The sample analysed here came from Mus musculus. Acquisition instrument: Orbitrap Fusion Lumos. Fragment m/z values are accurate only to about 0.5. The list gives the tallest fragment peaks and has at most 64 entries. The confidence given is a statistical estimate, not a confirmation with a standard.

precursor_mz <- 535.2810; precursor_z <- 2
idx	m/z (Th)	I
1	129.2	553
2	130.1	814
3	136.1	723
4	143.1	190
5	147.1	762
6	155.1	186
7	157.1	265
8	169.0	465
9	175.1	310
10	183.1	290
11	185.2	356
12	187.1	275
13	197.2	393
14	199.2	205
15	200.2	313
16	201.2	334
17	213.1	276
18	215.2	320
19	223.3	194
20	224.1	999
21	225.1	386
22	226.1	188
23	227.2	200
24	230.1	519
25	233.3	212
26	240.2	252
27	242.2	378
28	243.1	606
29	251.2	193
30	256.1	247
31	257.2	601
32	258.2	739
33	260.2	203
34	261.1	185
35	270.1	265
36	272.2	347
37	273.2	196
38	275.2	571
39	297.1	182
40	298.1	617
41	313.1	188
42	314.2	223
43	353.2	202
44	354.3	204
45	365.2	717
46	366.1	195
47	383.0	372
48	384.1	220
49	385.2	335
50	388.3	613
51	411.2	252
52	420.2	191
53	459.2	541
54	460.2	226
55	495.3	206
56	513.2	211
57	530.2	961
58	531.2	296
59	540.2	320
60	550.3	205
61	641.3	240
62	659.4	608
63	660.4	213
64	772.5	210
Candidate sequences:
  [Ammonia-loss]-QGELEAALQK (near certain)
Theoretical neutral mass: 1068.5451 Da
Error: +2.2 ppm
Bonds covered: 8 of 9
Protein match: Keratin, type II cytoskeletal 7 (Krt7, Q9DCV7)
Organism: Mus musculus
Observed mass: 1068.547 Da
Stretches of unproven order: Q1-G2
Fragment assignments: 147.1 y1; 169.0 b2; 257.2 y2-H2O; 270.1 a3; 275.2 y2; 298.1 b3; 388.3 y3; 411.2 b4; 459.2 y4; 460.2 y4 isotope; 530.2 y5; 531.2 y5 isotope; 540.2 b5; 641.3 y6-H2O; 659.4 y6; 660.4 y6 isotope; 772.5 y7